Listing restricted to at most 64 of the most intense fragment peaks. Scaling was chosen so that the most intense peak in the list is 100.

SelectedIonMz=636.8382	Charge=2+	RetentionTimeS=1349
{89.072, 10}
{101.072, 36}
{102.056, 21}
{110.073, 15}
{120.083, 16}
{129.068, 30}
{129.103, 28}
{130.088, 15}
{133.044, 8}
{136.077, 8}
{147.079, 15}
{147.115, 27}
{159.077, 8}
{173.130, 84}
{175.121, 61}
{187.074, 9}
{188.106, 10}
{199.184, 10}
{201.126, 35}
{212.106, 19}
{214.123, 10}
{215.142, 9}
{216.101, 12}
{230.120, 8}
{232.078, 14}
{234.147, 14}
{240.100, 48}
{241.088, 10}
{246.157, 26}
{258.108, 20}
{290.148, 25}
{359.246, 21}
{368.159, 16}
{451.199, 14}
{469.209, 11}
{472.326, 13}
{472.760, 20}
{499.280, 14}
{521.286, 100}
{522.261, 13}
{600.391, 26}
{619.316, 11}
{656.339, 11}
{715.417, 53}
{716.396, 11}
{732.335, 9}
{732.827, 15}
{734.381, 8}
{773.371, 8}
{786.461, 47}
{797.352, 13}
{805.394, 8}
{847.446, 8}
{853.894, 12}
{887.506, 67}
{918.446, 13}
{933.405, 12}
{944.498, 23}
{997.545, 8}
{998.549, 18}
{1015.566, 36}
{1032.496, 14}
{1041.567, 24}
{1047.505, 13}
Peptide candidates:
  EQQTADQLLAR, very strong, 99%
Modifications: none
Elemental formula: C52H89N17O20
Theoretical neutral mass: 1271.6470 Da
Cleavages seen: 9 of 10
Species: Homo sapiens
Neutral mass: 1271.662 Da
Termini: one end was not made by the enzyme
Order taken from the database: E1-Q2
Fragment annotation:
175.12  y_1
246.16  y_2
359.25  y_3
472.33  y_4
600.39  y_5
715.42  y_6
786.46  y_7
887.51  y_8
1015.57  y_9
258.11  b_2
997.55  y_9-H2O
998.55  y_9-NH3
499.28  y_9-H2O^2+
240.10  b_2-H2O
241.09  b_2-NH3
368.16  b_3-H2O
469.21  b_4-H2O
102.06  a_1
230.12  a_2
101.07  imm(Q)

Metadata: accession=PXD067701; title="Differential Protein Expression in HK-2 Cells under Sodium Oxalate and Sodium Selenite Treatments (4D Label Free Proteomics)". The sample derives from Homo sapiens. Experimental condition: strain: HK-2; material: cells; treatment: sodium oxalate. enzyme=trypsin. Instrument used: Q Exactive. Fragmentation used: HCD.